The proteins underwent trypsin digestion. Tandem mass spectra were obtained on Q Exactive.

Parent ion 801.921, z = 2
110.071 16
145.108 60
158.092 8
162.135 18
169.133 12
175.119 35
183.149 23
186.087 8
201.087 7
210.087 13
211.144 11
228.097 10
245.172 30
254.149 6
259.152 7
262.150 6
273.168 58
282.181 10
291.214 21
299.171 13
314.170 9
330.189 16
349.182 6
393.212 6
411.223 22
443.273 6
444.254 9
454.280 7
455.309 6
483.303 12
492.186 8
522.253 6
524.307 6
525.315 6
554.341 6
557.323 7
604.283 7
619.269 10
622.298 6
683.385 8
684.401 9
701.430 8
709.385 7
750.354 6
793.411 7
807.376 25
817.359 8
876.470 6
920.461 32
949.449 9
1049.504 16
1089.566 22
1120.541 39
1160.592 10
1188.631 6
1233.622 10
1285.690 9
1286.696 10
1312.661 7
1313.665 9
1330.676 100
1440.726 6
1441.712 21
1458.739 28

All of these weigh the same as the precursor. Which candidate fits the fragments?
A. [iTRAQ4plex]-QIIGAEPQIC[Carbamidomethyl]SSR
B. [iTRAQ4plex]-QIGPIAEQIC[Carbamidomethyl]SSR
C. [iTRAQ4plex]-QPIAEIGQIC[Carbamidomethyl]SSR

Which one? C, [iTRAQ4plex]-QPIAEIGQIC[Carbamidomethyl]SSR. b and y ions matched to peaks: 7 for A, 9 for B and 15 for C.

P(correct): 0.99
Interpreted peaks:
1330.676	y12
145.108	tag ion
273.168	b1
1120.541	y10
175.119	y1
920.461	y8
245.172	a1
807.376	y7
183.149	internal PI-CO
411.223	internal PIAE
1049.504	y9
299.171	internal IGQ
483.303	b3
211.144	internal PI
282.181	internal PIA
1233.622	y11
1313.665	y12-H2O M+1
314.170	internal IAE
683.385	b5
158.092	y1-NH3
186.087	internal GQ
492.186	y4-NH3
201.087	internal AE
604.283	y5-H2O
1312.661	y12-H2O
793.411	parent-NH3++
554.341	b4
622.298	y5
455.309	a3
750.354	y6
262.150	y2
349.182	y3
524.307	internal PIAEI